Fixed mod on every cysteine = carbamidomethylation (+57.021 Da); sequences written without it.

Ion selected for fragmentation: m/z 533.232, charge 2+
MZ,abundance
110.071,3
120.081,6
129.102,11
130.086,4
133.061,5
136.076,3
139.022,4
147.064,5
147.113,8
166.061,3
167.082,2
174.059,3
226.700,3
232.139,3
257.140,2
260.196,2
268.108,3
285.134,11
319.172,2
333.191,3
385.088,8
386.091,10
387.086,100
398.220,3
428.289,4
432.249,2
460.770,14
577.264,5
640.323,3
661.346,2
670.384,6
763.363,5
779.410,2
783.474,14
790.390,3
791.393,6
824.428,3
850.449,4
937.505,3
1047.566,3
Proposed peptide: (+42.01)-MESEDLSGR 90%
Modifications: acetylation on the N-terminus; Calculated monoisotopic mass: 1064.4444 Da; Intensity explained: 5%; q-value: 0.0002; Precursor neutral mass: 1064.449 Da
Fragment matches:
- 232.139: y(2)
- 319.172: y(3)
- 432.249: y(4)
- 763.363: y(7)
- 174.059: b(1)

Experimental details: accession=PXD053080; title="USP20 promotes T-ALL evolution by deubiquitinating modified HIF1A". The origin of the sample is Homo sapiens. Sample conditions: material: cell lysate immunoprecipitate; genotype: USP20-Flag overexpression; treatment: anti-Flag (USP20-Flag) pull-down. Protease for the digest: trypsin. Instrument used: Orbitrap Exploris 480. Fragment m/z values are singly charged equivalents where a charge could be assigned, and as recorded otherwise.